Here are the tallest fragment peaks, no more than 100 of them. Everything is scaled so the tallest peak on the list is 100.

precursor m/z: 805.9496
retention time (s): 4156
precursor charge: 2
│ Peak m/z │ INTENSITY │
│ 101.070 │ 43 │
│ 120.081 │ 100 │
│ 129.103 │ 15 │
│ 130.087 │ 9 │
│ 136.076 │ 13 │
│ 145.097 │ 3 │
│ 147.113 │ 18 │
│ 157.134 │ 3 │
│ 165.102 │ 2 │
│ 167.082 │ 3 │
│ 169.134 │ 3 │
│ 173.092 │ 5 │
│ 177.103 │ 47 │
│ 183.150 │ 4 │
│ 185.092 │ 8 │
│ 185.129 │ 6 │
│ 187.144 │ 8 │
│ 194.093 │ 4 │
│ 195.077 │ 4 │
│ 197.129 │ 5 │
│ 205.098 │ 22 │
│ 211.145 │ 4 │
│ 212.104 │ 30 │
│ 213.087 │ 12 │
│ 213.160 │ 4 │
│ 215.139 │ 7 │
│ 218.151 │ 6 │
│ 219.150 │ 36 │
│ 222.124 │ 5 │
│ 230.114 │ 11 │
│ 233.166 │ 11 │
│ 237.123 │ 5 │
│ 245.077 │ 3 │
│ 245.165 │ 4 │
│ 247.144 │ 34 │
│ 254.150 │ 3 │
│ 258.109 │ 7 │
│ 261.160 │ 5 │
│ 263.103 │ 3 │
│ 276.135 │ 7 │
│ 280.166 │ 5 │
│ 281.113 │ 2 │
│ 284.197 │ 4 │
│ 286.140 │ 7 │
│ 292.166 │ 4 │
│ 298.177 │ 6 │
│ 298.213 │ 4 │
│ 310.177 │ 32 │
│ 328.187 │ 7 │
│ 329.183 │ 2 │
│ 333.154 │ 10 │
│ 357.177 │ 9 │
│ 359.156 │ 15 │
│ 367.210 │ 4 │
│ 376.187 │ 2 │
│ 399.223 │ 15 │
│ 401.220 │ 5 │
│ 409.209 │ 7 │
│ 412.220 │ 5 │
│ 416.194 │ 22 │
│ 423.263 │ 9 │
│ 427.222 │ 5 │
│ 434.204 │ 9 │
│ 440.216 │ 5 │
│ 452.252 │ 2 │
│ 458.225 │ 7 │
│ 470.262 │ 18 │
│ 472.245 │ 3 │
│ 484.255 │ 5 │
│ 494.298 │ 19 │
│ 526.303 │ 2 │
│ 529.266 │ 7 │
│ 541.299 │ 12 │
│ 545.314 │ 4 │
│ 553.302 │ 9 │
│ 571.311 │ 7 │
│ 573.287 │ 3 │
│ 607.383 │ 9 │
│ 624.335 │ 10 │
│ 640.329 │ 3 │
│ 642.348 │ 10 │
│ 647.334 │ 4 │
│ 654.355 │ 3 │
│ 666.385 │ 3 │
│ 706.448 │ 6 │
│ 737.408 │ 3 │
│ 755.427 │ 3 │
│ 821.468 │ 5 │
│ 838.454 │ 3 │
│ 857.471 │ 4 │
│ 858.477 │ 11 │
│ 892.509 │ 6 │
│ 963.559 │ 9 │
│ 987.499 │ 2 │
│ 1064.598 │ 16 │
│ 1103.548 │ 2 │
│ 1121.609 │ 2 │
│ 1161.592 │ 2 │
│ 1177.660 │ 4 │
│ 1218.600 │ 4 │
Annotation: {"101.070": "Q immonium", "120.081": "F immonium", "129.103": "y_1-18", "130.087": "y_1-17", "136.076": "Y immonium", "147.113": "y_1", "177.103": "a_2", "205.098": "b_2", "258.109": "internal AAD", "284.197": "internal VLA", "286.140": "internal ADV", "292.166": "y_2-18", "298.213": "internal LAI", "310.177": "y_2", "328.187": "internal DVL", "333.154": "b_3", "357.177": "internal AADV", "359.156": "internal TAAD", "399.223": "internal ADVL", "416.194": "b_4-18", "423.263": "y_3", "434.204": "b_4", "494.298": "y_4", "607.383": "y_5", "706.448": "y_6", "821.468": "y_7", "892.509": "y_8", "963.559": "y_9", "1064.598": "y_10"}
Call: GFQTLTAADVLAIYK, probability 99%
Modified residues: none | Molecular formula: C75H119N17O22 | Precursor error: +8.1 ppm | Matched intensity: 52% | Backbone bonds with an ion: 13 of 14 | From protein: Alcohol dehydrogenase iron-type/glycerol dehydrogenase GldA domain-containing protein (HMPREF9195_02382, A0AA87TDX6) | Location: 374-388 | Neutral mass: 1609.885 Da | Residues whose order the peaks leave open: G1-F2

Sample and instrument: Recorded for this sample: material: cell pellet. Proteolytic enzyme: trypsin. The spectra were recorded on Q Exactive.